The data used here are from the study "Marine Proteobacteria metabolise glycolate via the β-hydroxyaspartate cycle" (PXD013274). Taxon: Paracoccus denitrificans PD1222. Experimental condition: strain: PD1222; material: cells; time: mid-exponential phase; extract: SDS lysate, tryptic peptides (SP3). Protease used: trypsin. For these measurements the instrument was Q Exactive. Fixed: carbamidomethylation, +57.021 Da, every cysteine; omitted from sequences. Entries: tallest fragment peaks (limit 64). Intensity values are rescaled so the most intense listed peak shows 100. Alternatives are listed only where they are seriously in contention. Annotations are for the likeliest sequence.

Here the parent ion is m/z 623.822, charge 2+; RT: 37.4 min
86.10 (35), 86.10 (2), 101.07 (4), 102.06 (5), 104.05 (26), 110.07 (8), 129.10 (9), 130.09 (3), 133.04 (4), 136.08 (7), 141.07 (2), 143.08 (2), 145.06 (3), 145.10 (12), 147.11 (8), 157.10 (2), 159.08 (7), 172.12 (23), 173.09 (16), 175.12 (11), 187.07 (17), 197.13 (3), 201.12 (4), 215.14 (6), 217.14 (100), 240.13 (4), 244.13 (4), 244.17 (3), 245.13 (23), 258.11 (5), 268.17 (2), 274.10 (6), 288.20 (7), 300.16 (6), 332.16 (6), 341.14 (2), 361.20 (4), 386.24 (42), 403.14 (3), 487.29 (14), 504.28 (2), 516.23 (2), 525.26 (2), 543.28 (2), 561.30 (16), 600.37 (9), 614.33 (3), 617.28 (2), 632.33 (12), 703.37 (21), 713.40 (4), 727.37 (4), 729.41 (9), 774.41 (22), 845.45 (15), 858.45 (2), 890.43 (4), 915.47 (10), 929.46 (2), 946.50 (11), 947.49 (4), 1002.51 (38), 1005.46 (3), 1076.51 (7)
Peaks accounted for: 86.10 = immonium L/I, 102.06 = immonium E, 104.05 = immonium M, 129.10 = y1-H2O, 130.09 = y1-NH3, 143.08 = internal-AA, 145.06 = internal-SG, 147.11 = y1, 159.08 = internal-GE-CO, 187.07 = internal-GE, 197.13 = internal-IT-H2O, 201.12 = y2-NH3, 215.14 = internal-IT, 217.14 = a2, 240.13 = internal-PAA, 245.13 = b2, 274.10 = internal-SGE, 332.16 = b3, 386.24 = y4, 403.14 = internal-SGEE, 487.29 = y5, 600.37 = y6, 729.41 = y7, 858.45 = y8, 915.47 = y9, 1002.51 = y10
Suggested sequence: MLSGEEITPAAK (99%)
Modified residues: none
Calculated mass: 1245.6275 Da
Explained intensity: 60%
Species: Paracoccus denitrificans